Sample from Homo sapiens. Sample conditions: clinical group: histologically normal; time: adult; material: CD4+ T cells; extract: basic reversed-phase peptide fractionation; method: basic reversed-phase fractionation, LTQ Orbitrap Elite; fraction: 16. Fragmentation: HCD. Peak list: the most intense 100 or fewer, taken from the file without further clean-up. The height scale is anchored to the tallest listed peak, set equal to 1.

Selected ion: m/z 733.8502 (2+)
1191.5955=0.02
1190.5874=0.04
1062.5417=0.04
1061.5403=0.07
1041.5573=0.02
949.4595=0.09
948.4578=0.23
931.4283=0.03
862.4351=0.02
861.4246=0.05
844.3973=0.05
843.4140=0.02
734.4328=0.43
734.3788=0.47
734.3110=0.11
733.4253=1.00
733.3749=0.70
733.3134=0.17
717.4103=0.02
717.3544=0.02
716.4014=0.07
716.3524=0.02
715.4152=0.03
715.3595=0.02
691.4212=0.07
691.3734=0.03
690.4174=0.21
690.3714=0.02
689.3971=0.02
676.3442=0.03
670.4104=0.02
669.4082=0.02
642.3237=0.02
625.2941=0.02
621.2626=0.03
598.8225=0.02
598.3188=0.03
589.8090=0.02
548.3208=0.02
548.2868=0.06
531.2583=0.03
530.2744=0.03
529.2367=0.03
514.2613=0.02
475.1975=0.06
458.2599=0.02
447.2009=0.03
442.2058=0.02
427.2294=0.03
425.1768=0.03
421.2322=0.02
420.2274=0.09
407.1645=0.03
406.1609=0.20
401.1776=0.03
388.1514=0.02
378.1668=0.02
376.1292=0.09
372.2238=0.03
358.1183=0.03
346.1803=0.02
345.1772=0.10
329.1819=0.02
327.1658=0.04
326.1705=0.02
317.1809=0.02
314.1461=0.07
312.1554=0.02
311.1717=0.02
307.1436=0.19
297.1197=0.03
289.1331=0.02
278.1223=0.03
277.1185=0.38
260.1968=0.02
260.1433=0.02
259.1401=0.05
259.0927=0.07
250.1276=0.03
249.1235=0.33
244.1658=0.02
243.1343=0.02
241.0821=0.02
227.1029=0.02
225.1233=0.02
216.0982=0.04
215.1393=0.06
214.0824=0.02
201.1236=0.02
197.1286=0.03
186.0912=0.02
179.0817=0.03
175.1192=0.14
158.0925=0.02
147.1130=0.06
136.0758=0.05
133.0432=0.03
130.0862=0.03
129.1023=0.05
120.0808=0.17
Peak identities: 120.0808 = imm F; 129.1023 = y1-H2O; 130.0862 = y1-NH3; 133.0432 = imm C(cam); 147.1130 = y1; 201.1236 = LS internal; 215.1393 = EL-CO internal; 216.0982 = SQ internal; 225.1233 = EL-H2O internal; 241.0821 = EE-H2O internal; 243.1343 = EL internal; 249.1235 = a2; 250.1276 = a2 M+1; 259.0927 = EE internal; 277.1185 = b2; 278.1223 = b2 M+1; 289.1331 = y2-H2O; 307.1436 = y2; 311.1717 = LSQ-H2O internal; 314.1461 = QGQ internal; 329.1819 = LSQ internal; 378.1668 = a3; 388.1514 = b3-H2O; 401.1776 = SQGQ internal; 406.1609 = b3; 407.1645 = b3 M+1; 420.2274 = y3; 421.2322 = y3 M+1; 427.2294 = GQQL internal; 442.2058 = QGQQ internal; 530.2744 = y4-H2O; 531.2583 = y4-NH3; 548.2868 = y4; 676.3442 = y5; 844.3973 = y7-NH3; 861.4246 = y7; 862.4351 = y7 M+1; 931.4283 = y8-NH3; 948.4578 = y8; 949.4595 = y8 M+1; 1061.5403 = y9; 1062.5417 = y9 M+1; 1190.5874 = y10; 1191.5955 = y10 M+1
Match: FEELSQGQQLC(cam)K (secure, 99%)
Mods: carbamidomethylation on C11; Chemical formula: C62H99N17O22S; Precursor mass error: -0.9 ppm; Protein's organism: Homo sapiens; Stretches of unproven order: F1-E2, Q6-G7